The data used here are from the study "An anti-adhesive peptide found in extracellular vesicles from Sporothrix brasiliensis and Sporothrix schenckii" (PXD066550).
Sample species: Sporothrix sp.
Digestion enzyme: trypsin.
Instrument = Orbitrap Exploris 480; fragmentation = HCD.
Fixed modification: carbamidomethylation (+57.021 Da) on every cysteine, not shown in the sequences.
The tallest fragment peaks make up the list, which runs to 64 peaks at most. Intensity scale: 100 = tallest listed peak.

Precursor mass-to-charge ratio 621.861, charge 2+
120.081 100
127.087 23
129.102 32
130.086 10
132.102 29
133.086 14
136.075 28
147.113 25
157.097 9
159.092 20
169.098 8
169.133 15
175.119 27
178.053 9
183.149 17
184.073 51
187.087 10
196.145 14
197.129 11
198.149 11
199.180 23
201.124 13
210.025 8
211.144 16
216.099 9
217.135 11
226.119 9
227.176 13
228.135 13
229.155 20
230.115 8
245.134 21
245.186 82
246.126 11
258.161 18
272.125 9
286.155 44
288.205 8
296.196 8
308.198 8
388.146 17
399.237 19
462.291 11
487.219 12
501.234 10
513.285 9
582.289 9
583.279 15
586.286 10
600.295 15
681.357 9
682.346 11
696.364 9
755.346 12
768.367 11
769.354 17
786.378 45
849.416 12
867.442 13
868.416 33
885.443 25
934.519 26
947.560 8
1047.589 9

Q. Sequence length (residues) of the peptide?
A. Length: 11 residues.

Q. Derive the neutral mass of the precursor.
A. By the relation M = (m/z − 1.00728) × 2, M is 1241.707 Da.

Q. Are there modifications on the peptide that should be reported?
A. No, none to report.

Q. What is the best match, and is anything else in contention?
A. VWINTGDVILL - near certain

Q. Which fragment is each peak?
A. y1 132.102; y2 245.186; b2 286.155; b3 399.237; b4 513.285; b7 786.378; b8 885.443; y2-H2O 227.176; b7-H2O 768.367; b7-NH3 769.354; b8-H2O 867.442; b8-NH3 868.416; a2 258.161; int GDV 272.125; int NTGD 388.146; immonium W 159.092

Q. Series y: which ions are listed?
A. y1 and y2.

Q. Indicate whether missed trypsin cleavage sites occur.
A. None were missed.

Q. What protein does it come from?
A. Translation initiation factor 1A (TIF11, A0ABP0CZA1, Sporothrix eucalyptigena), residues 71 to 81; number of other genes with the same peptide: 1.

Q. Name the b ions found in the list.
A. b2, b3, b4, b7 and b8.